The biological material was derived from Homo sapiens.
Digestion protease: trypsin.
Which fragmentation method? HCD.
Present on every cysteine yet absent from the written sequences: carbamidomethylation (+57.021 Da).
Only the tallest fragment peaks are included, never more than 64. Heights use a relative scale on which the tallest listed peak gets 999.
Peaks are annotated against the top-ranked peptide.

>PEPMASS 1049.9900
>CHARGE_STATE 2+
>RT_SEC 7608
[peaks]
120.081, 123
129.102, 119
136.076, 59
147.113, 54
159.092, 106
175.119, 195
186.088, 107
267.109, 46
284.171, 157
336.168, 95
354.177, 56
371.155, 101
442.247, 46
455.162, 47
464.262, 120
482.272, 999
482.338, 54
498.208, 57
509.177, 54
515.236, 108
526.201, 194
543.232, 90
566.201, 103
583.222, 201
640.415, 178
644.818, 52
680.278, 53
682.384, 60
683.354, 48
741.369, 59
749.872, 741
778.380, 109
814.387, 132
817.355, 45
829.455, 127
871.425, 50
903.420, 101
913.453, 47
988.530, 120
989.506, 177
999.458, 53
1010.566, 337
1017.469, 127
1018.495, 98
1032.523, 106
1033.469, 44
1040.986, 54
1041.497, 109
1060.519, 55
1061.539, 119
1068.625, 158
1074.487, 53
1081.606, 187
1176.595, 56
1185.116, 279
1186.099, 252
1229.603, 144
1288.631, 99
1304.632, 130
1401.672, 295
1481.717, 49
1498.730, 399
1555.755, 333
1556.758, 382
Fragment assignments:
- 147.113: y1 +K
- 284.171: y2 +H
- 482.272: y4 +PT
- 682.384: y6 +SI
- 829.455: y7 +F
- 1061.539: y9 +MT
- 1304.632: y12 +GGE
- 1401.672: y13 +P
- 1498.730: y14 +P
- 749.872: y14++
- 1555.755: y15 +G
- 778.380: y15++
- 871.425: y16++ +W
- 186.088: b2 +GQ
- 543.232: b5 +GNW
- 129.102: y1-H2O
- 464.262: y4-H2O
- 1229.603: y11-H2O
- 1481.717: y14-NH3
- 741.369: y14-NH3++
- 526.201: b5-NH3
- 583.222: b6-NH3
- 680.278: b7-NH3
- 515.236: a5
- 1040.986: prec-NH3++
- 336.168: internal PTH
- 120.081: F immonium
- 159.092: W immonium
- 1041.497: prec-NH3++ isotope
- 1556.758: y15 isotope
Shortlist:
- GQGNWGPPGGEMTFSIPTHK at M+1 (good)
Molecular formula: C93H136N26O28S; Explained intensity: 61%; Bond coverage: 12 of 19; Taxon: Homo sapiens; Observed mass: 2097.965 Da (M+1 peak)